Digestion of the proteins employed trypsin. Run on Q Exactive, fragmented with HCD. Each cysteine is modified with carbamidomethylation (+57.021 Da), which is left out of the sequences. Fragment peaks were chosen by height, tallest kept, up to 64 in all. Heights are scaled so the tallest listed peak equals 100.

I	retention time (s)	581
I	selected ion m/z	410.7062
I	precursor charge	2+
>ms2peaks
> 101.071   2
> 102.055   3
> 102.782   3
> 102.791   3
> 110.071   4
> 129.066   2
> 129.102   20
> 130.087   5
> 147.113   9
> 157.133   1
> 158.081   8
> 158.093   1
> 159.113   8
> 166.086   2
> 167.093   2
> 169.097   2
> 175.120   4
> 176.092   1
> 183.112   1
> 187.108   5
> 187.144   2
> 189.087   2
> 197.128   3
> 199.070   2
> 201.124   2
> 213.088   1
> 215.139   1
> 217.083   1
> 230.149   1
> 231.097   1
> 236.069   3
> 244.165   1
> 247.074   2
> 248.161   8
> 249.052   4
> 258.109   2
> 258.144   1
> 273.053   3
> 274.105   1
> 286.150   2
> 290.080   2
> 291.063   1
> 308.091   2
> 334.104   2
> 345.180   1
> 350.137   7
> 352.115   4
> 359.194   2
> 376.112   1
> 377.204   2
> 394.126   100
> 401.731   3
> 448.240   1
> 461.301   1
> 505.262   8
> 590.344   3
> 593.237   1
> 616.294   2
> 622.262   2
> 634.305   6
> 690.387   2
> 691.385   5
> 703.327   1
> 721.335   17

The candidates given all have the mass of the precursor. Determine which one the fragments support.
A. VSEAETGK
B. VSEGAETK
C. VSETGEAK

It is B, VSEGAETK.

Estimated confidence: near certain, 99%
Marked peaks: {"102.055": "immonium E", "129.102": "y1-H2O", "130.087": "y1-NH3", "147.113": "y1", "159.113": "a2", "169.097": "b2-H2O", "187.108": "b2", "230.149": "y2-H2O", "248.161": "y2", "258.109": "internal EGA", "274.105": "internal SEG", "359.194": "y3-H2O", "377.204": "y3", "448.240": "y4", "505.262": "y5", "616.294": "y6-H2O", "634.305": "y6", "703.327": "y7-H2O", "721.335": "y7"}